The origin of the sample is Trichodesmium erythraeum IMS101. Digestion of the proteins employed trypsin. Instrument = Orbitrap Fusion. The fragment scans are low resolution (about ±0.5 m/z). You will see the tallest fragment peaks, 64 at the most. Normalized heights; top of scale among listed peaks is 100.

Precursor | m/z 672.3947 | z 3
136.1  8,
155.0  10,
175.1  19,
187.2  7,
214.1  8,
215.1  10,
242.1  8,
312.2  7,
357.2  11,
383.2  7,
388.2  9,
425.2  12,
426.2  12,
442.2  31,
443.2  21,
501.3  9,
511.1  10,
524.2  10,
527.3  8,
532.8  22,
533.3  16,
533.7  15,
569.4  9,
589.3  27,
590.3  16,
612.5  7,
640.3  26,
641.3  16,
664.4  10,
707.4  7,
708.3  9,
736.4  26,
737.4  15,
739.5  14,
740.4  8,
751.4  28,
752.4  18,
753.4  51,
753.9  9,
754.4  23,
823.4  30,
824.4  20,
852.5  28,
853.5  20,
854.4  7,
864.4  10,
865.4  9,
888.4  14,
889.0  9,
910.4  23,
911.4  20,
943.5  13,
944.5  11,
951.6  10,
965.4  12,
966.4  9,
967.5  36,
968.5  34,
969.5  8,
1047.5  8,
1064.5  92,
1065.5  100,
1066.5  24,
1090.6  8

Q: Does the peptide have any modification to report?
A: No, none to report.

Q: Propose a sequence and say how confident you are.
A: LKEVGIIVVPGSSFFPGLR
Certainty: 99%
Alternative assignments: n/a

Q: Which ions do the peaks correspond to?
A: 175.1 y1, 214.1 a2, 242.1 b2, 425.2 y4-NH3, 442.2 y4, 527.3 b5, 532.8 y10^2, 589.3 y5, 612.5 a6, 640.3 b6 or b13^2, 736.4 y6, 737.4 y6 13C, 753.4 b7, 823.4 y7, 824.4 y7 13C, 852.5 b8, 853.5 b8 13C, 864.4 b17^2, 910.4 y8, 951.6 b9 or y18^2, 967.5 y9, 1047.5 y10-NH3, 1064.5 y10

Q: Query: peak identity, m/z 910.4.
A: The peak at m/z 910.4 is assigned to y8, which represents the last 8 residues (SSFFPGLR), charge 1+.